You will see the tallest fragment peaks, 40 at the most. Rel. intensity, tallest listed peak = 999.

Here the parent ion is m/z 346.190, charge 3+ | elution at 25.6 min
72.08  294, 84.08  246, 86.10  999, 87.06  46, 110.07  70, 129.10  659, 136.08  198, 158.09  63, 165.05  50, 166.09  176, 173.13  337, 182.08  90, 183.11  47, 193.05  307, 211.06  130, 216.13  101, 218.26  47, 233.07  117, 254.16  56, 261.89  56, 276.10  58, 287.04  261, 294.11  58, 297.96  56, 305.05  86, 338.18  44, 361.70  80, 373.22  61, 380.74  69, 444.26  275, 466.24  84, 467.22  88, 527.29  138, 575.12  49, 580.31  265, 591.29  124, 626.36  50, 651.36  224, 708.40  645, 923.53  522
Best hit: SLNAGKQRY (99%)
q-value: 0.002
Source protein: Hexokinase-1 (HK1, P19367)
Position in protein: 733-741
Taxon: Homo sapiens
Explained peaks:
ion	m/z
y1	182.08
y2	338.18
y3	466.24
y5	651.36
y6²⁺	361.70
b2-H2O	183.11
a2	173.13
immonium K-NH3	84.08
immonium L/I	86.10
immonium N	87.06
immonium Y	136.08

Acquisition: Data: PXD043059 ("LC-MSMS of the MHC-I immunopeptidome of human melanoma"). Species: Homo sapiens. Recorded for this sample: extract: MHC class I immunoprecipitated peptides. Keep in mind that nobody digested this sample with a protease before measuring it. Measured on orbitrap.